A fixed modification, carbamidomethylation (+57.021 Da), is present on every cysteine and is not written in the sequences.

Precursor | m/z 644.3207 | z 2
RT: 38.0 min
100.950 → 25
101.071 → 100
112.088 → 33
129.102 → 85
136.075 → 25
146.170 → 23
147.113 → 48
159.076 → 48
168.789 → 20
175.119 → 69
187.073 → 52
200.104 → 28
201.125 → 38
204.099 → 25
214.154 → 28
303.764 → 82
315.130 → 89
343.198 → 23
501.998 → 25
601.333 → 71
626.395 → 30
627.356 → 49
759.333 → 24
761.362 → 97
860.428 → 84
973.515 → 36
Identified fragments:
175.119 y1
601.333 y5
761.362 y6
860.428 y7
973.515 y8
187.073 b2
315.130 b3
159.076 a2
200.104 int(AQ)
201.125 int(SL)
101.071 imm(Q)
112.088 imm(R-17)
Possible peptides:
1. DAQLVCPSLER [high]
Mods: only the fixed ones; Mass error: -1.6 ppm; Explained intensity: 59%; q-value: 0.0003; Observed mass: 1286.627 Da

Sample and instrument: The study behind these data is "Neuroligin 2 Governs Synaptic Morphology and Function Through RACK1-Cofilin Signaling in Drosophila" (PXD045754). The sample originates from Drosophila melanogaster. Sample details: extract: affinity pull-down. Enzymatic digestion was performed using trypsin. Mass spectrometer: Q Exactive. Fragmentation method: HCD.